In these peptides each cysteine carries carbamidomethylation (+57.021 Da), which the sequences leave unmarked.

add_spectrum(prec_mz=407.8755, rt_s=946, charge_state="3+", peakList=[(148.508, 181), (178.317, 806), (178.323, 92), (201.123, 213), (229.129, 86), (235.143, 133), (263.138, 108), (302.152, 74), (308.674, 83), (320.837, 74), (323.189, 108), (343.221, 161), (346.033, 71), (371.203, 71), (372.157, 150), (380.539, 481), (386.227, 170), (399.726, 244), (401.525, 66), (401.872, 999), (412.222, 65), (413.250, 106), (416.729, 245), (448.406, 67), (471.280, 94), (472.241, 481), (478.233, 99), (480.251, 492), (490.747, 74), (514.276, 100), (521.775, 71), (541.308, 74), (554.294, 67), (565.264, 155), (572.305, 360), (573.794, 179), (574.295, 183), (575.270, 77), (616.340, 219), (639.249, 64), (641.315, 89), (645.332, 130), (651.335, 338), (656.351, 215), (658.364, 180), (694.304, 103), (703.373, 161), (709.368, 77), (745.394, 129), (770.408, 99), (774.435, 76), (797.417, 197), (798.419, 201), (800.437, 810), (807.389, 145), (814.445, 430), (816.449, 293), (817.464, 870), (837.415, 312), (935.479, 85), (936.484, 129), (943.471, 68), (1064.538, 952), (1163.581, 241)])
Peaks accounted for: y7(2+) (416.729); z5 (658.364); z6 +S (745.394); c4 (478.233); c5 +S (565.264); c6 +E (694.304); c7 +I (807.389); c8 +K (935.479); c9 +E (1064.538); y7-H2O (814.445); b3-H2O (372.157); p-H2O(3+) (401.872)
Best match: ELM(ox)ASEIKER
Confidence: firm
Modified residues: oxidation on M3; Calculated monoisotopic mass: 1220.6071 Da; Precursor error: -2.0 ppm; Cleavages seen: 7 of 9; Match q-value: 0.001; Residues whose order the peaks leave open: E1-M3

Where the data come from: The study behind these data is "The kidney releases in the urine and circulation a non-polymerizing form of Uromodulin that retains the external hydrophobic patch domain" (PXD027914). Conditions of this sample: organism: Homo sapiens; method: Orbitrap Fusion Lumos, trypsin digest, EThcD. Digest: trypsin. Ion dissociation was performed by EThcD.